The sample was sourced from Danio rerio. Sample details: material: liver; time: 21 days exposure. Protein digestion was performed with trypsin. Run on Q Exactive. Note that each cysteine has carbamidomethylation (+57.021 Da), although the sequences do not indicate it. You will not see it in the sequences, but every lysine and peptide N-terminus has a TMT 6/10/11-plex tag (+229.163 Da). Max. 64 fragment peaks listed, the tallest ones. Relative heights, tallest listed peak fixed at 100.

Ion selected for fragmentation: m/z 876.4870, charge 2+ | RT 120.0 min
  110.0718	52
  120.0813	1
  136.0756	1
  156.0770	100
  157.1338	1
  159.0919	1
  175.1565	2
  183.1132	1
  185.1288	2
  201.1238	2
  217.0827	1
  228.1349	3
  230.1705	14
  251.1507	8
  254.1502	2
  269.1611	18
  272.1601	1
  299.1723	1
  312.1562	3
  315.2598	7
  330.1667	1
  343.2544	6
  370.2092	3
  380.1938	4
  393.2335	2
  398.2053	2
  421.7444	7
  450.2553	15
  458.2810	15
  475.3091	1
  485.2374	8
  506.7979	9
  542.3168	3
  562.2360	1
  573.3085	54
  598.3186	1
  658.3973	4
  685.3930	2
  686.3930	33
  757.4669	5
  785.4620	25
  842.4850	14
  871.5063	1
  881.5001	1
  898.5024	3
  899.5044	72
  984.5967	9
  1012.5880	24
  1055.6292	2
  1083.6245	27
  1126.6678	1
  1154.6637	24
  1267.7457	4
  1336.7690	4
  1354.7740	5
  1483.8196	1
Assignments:
- 156.0770: y1
- 269.1611: y2
- 398.2053: y3
- 485.2374: y4
- 598.3186: y5
- 343.2544: b1
- 458.2810: b2
- 573.3085: b3
- 686.3930: b4
- 785.4620: b5
- 842.4850: b6
- 899.5044: b7
- 1012.5880: b8
- 1083.6245: b9
- 1154.6637: b10
- 1267.7457: b11
- 1354.7740: b12
- 1483.8196: b13
- 251.1507: y2-18
- 380.1938: y3-18
- 881.5001: b7-18
- 1336.7690: b12-18
- 315.2598: a1
- 658.3973: a4
- 757.4669: a5
- 871.5063: a7
- 984.5967: a8
- 1055.6292: a9
- 1126.6678: a10
- 157.1338: internal LA-28
- 183.1132: internal LS-18
- 185.1288: internal LA
- 201.1238: internal LS
- 217.0827: internal SE
- 228.1349: internal GGL
- 254.1502: internal ALS-18
- 272.1601: internal ALS
- 299.1723: internal GGLA
- 312.1562: internal LSE-18
- 330.1667: internal LSE
- 110.0718: imm. H
- 230.1705: cleaved tag
Peptide: IDDLVGGLAALSELH - confident, 99%
PTMs: only the fixed ones; Molecular formula: C75[13C]4H131N18[15N]O25; Mass error: -4.2 ppm; Intensity explained: 92%; Bond coverage: 14 of 14; Observed mass: 1750.959 Da; Termini: one end was not made by the enzyme